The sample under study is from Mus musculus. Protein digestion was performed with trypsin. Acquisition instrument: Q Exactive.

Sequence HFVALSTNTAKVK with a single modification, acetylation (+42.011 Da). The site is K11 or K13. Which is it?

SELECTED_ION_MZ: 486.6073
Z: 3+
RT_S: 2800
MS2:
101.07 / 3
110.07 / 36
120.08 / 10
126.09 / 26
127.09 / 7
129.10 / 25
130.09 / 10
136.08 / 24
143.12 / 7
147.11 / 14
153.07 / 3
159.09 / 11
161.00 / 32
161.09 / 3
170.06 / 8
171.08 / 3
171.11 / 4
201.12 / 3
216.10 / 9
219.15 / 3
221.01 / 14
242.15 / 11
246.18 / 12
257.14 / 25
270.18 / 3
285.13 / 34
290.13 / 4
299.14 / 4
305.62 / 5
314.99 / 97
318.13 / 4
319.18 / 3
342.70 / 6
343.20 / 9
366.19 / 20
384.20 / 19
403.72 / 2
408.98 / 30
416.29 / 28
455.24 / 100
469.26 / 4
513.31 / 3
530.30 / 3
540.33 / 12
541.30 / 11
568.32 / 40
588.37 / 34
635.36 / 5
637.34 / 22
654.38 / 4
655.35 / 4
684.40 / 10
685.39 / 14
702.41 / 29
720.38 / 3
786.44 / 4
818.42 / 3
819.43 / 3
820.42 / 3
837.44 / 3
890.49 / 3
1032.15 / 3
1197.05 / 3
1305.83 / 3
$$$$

The observation of y1 at 147.11 and y2 at 246.18 is consistent with K11 and inconsistent with K13. The modification resides on K11; written in full, HFVALSTNTAK[+42.0106]VK.

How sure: 0.99
Identified fragments:
110.07  immonium H
120.08  immonium F
126.09  immonium K(ac)-NH3
129.10  y1-H2O
130.09  y1-NH3
143.12  immonium K(ac)
147.11  y1
171.11  int VA
201.12  int LS
216.10  int TN
242.15  int AK[+42.0106]
246.18  y2
257.14  a2
270.18  int K[+42.0106]V
285.13  b2
319.18  b6-H2O^2
342.70  y6-H2O^2
343.20  y6-NH3^2
366.19  b3-H2O
384.20  b3
416.29  y3
455.24  b4
540.33  a5
568.32  b5
588.37  y5
637.34  b6-H2O
655.35  b6
684.40  y6-H2O
685.39  y6-NH3
702.41  y6
786.44  y7-NH3
890.49  y8